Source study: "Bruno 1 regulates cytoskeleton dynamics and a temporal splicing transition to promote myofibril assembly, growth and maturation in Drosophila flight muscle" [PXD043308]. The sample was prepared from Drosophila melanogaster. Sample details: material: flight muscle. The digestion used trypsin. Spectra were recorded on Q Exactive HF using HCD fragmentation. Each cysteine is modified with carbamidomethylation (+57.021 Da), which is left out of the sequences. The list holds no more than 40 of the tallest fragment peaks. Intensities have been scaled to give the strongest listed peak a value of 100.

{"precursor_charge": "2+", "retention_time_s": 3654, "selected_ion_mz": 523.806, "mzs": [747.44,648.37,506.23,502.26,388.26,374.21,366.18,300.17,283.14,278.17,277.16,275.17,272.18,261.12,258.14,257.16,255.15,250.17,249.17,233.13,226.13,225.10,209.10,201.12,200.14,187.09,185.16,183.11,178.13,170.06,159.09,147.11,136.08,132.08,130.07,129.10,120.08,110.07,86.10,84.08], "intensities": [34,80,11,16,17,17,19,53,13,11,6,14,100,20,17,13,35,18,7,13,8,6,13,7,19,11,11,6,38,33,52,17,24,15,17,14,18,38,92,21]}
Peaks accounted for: 147.11 y1; 275.17 y2; 388.26 y3; 648.37 y5; 747.44 y6; 300.17 b2; 129.10 y1-H2O; 257.16 y2-H2O; 258.14 y2-NH3; 272.18 a2; 233.13 internal PY-CO; 261.12 internal PY; 374.21 internal PYL; 502.26 internal PYLQ; 84.08 imm K-NH3; 86.10 imm L/I; 136.08 imm Y; 159.09 imm W
Putative peptide: WLVPYLQK
Posterior probability: 99%
Elemental formula: C53H79N11O11
Theoretical neutral mass: 1045.5961 Da
Intensity explained: 63%
Bonds covered: 5 of 7
Measured neutral mass: 1045.597 Da
Order not shown by the fragments: W1-L2, P4-Y5